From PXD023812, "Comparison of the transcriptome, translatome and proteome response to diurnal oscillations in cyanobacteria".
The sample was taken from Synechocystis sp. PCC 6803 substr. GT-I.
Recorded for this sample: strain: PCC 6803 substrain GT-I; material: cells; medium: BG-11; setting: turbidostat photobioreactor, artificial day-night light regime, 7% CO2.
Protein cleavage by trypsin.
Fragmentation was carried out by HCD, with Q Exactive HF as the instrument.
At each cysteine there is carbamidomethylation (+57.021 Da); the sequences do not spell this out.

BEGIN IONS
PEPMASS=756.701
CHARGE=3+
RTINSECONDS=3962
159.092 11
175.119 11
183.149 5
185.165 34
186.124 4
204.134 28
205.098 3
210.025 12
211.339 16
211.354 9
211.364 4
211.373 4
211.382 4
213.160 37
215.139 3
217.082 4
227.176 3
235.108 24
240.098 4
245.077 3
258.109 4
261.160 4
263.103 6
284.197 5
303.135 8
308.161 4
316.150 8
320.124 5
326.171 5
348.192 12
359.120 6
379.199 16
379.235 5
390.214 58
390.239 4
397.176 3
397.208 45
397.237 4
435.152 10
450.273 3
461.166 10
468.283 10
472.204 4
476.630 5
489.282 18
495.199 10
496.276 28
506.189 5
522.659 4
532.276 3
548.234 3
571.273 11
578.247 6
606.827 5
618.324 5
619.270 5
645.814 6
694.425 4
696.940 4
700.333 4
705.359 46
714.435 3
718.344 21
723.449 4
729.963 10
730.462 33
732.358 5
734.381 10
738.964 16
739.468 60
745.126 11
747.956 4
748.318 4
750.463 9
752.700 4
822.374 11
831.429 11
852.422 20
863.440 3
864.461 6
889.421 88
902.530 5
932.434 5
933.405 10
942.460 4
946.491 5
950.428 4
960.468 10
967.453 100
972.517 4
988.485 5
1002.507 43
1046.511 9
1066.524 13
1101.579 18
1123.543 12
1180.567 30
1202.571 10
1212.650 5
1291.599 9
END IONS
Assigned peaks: 159.092 (immonium W); 185.165 (a2); 186.124 (y2-H2O); 204.134 (y2); 213.160 (b2); 284.197 (b3); 316.150 (int SEV); 320.124 (int GDF); 359.120 (int ADGD); 390.214 (y3); 435.152 (int DGDF); 489.282 (y4); 571.273 (b6); 618.324 (y5); 645.814 (y12-H2O^2); 700.333 (b7-H2O); 705.359 (y6); 718.344 (b7); 831.429 (b8); 852.422 (y7); 942.460 (b9-H2O); 950.428 (y8-NH3); 960.468 (b9); 967.453 (y8); 1066.524 (y9); 1123.543 (y10); 1180.567 (y11); 1202.571 (b12); 1291.599 (y12-NH3)
First choice: VLADGDFLEQGGVN(deam)FSEVWGK (prob. 99%)
Calculated mass: 2267.0746 Da
Intensity explained: 42%
Cleavages seen: 16 of 20
Organism: Synechocystis sp.
Neutral mass: 2267.081 Da
Order not shown by the fragments: V1-L2, D4-D6, G20-K21